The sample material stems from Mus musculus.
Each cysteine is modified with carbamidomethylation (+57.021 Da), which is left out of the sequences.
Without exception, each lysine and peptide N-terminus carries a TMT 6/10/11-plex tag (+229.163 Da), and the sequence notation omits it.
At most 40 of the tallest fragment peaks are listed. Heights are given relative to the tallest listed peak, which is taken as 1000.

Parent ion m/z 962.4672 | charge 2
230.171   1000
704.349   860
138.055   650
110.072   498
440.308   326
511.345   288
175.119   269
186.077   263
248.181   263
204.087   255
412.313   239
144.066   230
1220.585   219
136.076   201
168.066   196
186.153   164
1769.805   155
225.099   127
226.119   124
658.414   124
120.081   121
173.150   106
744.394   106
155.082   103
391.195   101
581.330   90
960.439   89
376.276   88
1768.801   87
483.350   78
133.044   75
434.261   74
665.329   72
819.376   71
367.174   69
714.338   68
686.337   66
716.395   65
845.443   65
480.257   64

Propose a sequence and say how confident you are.
1. PLAFCGTEN[Deamidated]HSAAYR (prob. 99%)

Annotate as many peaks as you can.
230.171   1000 intact tag
704.349   860 y6
138.055   650 n/a
110.072   498 immonium H
440.308   326 b2
511.345   288 b3
175.119   269 y1
186.077   263 n/a
248.181   263 n/a
204.087   255 n/a
412.313   239 a2
144.066   230 n/a
1220.585   219 b9
136.076   201 immonium Y
168.066   196 n/a
186.153   164 n/a
1769.805   155 n/a
225.099   127 internal HS
226.119   124 n/a
658.414   124 b4
120.081   121 immonium F
173.150   106 n/a
744.394   106 n/a
155.082   103 n/a
391.195   101 n/a
581.330   90 n/a
960.439   89 n/a
376.276   88 n/a
1768.801   87 n/a
483.350   78 a3
133.044   75 immonium C(cam)
434.261   74 n/a
665.329   72 n/a
819.376   71 y7
367.174   69 internal HSAA
714.338   68 n/a
686.337   66 y6-H2O
716.395   65 n/a
845.443   65 n/a
480.257   64 y4

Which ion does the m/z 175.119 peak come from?
That's y1 at m/z 175.119, in other words the last residue (R), charge 1+.

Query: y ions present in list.
y1, y4, y6 and y7.

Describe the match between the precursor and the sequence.
The calculated value is m/z 962.4647, and the resulting error is +2.6 ppm.